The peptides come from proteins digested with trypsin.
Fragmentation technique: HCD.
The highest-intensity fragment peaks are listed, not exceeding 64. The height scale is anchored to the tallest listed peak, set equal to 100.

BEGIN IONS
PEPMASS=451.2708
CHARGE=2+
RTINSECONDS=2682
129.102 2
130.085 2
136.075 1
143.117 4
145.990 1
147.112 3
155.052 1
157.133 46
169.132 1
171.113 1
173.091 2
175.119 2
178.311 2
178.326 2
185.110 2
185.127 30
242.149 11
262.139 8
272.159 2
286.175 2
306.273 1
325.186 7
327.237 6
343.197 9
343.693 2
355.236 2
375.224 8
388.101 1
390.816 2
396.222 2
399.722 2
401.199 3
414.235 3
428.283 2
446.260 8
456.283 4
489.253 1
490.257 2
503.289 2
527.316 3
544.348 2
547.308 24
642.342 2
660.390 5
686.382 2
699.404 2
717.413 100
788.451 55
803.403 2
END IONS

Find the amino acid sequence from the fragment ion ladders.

Converting the precursor at m/z 451.2708 (2+) to neutral mass gives 900.527 Da.

y ladder (C-terminus first), start = water + proton (19.018):
y1 147.112: +128.094 = K
y2 262.139: +115.027 = D
y3 375.224: +113.085 = L/I
y4 446.260: +71.036 = A
y5 547.308: +101.048 = T
y6 660.390: +113.082 = L/I
y7 717.413: +57.023 = G
y8 788.451: +71.038 = A
From the last y ion to the whole peptide (MH+): 113.08 = L/I

For the b series, read from the N-terminus and start from a proton (1.007):
b2 185.127: +184.120 = a gap (could be A + L/I, in either order)
b3 242.149: +57.022 = G
b4 355.236: +113.087 = L/I
b5 456.283: +101.047 = T
b6 527.316: +71.033 = A
Step from the last b ion to MH+ less water: 356.21 = a gap (residues unknown)

Result: LAGITAIDK, 900.528 Da (calculated). These steps cannot tell L from I.

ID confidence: 99%
Marked peaks: 147.112 = y1 | 262.139 = y2 | 375.224 = y3 | 446.260 = y4 | 547.308 = y5 | 660.390 = y6 | 717.413 = y7 | 788.451 = y8 | 185.127 = b2 | 242.149 = b3 | 355.236 = b4 | 456.283 = b5 | 527.316 = b6 | 129.102 = y1-H2O | 130.085 = y1-NH3 | 699.404 = y7-H2O | 157.133 = a2 | 327.237 = a4 | 428.283 = a5 | 143.117 = GI-CO internal | 171.113 = GI internal | 173.091 = TA internal | 272.159 = GIT internal | 286.175 = ITA internal | 343.197 = AGIT internal